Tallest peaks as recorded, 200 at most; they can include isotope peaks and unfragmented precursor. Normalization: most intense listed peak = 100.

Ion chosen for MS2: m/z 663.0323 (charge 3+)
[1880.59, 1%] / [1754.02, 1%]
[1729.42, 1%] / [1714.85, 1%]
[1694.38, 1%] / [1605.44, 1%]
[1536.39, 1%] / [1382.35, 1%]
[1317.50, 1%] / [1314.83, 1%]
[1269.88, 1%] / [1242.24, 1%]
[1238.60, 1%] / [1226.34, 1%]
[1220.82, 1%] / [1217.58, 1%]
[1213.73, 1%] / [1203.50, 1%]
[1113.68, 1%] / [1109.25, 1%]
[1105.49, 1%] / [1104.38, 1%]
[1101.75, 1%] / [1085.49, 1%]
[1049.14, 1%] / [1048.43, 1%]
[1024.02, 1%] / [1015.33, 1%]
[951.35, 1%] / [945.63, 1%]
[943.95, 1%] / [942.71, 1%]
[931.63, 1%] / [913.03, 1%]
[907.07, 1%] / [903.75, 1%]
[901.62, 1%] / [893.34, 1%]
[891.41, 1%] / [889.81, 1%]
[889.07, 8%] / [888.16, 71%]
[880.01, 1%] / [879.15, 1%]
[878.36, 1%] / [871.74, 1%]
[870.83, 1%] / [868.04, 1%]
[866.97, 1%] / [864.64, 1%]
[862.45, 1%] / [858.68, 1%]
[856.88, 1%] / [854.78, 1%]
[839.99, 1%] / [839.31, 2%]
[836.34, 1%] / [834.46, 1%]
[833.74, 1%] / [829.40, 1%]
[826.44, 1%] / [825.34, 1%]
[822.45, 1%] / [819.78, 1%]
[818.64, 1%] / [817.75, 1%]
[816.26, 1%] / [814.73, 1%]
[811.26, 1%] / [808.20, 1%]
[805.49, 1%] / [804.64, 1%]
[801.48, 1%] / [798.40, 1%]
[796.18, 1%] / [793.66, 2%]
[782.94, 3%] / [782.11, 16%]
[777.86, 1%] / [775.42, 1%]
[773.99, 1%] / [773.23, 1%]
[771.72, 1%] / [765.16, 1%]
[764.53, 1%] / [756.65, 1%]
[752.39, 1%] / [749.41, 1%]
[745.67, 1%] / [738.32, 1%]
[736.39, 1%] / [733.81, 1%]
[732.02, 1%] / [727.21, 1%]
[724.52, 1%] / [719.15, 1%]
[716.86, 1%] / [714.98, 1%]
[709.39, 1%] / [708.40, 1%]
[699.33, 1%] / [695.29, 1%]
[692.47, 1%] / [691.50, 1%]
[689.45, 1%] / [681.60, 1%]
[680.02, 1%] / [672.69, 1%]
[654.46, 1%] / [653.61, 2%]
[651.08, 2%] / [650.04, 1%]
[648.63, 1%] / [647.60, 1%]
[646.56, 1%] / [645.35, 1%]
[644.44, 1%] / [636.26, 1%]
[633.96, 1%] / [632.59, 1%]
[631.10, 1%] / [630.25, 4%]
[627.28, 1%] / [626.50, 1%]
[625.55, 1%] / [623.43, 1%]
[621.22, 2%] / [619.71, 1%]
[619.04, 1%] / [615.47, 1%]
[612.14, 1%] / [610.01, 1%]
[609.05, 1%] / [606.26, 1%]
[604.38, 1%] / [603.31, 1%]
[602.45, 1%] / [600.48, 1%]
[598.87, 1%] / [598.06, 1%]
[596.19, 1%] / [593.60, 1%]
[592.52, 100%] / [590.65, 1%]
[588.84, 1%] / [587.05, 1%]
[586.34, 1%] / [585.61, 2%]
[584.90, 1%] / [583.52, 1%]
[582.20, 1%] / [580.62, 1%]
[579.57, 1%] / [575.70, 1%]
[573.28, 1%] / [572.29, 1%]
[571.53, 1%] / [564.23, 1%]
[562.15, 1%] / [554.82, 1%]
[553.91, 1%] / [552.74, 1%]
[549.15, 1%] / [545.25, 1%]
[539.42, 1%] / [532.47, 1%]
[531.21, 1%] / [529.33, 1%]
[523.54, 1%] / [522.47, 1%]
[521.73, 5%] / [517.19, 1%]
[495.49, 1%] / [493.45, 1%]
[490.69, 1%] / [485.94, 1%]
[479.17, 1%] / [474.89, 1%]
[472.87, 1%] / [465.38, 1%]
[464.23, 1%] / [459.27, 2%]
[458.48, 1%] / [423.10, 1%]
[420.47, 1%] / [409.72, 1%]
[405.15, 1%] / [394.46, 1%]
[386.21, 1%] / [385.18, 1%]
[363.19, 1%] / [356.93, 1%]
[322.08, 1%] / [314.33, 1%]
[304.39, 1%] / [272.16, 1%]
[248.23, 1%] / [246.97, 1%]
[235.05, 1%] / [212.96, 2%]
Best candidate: VLPDPEKVYQFVLHFR 99%
Theoretical neutral mass: 1986.0727 Da; Precursor mass error: +1.2 ppm; Matched intensity: 63%; Bond coverage: 4 of 15; Source protein: Glutathione S-transferase (KIW84_021437, A0A9D5B9B4); Residues: 200-215; Observed mass: 1986.075 Da
Fragment ions:
592.52: y14^3+
630.25: y15^3+
651.08: b6
782.11: y12^2+
888.16: y14^2+

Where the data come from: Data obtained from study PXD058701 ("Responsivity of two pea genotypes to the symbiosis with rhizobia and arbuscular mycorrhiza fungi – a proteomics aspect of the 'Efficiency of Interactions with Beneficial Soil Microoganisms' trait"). Sampled organism(s): Lathyrus oleraceus. Conditions of this sample: strain: k-3358 (low responsive); material: root; treatment: Rhizobium leguminosarum bv. viciae RCAM 1026 + arbuscular mycorrhizal fungi; time: 4 weeks growth; medium: non-sterile soil. Peptides were produced with trypsin as the protease. MS instrument: LTQ Orbitrap | fragmentation: CID. Expect fragment mass errors of up to 0.5 m/z.